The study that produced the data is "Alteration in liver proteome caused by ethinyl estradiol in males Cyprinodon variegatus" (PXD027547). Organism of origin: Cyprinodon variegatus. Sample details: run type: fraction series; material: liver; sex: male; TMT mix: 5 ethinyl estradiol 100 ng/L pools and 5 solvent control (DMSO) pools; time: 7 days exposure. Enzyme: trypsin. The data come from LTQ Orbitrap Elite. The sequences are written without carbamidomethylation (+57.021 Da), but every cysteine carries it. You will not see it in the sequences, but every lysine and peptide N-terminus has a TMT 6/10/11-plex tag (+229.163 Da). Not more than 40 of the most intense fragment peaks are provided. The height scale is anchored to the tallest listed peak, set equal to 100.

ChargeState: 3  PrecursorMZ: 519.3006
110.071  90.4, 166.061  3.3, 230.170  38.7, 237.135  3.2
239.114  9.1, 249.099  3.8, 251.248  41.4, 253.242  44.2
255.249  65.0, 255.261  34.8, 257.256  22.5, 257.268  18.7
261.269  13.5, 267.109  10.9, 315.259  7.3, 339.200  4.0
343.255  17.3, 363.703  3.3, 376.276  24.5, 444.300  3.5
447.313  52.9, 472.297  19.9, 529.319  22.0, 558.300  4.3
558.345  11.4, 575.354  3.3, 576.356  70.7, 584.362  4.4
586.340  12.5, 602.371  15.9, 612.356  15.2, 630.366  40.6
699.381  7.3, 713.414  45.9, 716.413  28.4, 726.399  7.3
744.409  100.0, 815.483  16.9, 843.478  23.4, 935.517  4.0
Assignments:
imm(H) 110.071
cleaved tag 230.170
VH internal 237.135
HE-CO internal 239.114
HE-H2O internal 249.099
HE internal 267.109
a1 315.259
b1 343.255
y1 376.276
a2 444.300
y2 447.313
b2 472.297
b3 529.319
y3-H2O 558.345
y3 576.356
a4 602.371
b4-H2O 612.356
b4 630.366
y4 713.414
a5 716.413
b5-H2O 726.399
b5 744.409
a6 815.483
b6 843.478
Shortlist: {"LEGTNVHEAK": "secure"}
Modified residues: only the fixed ones
Monoisotopic mass: 1554.8772 Da
Intensity explained: 70%
Bonds covered: 9 of 9
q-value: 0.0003
Protein match: Succinate--CoA ligase [GDP-forming] subunit beta, mitochondrial (SUCLG2, A0A3Q2C7K3)
Position in protein: 393-402
Order not shown by the fragments: none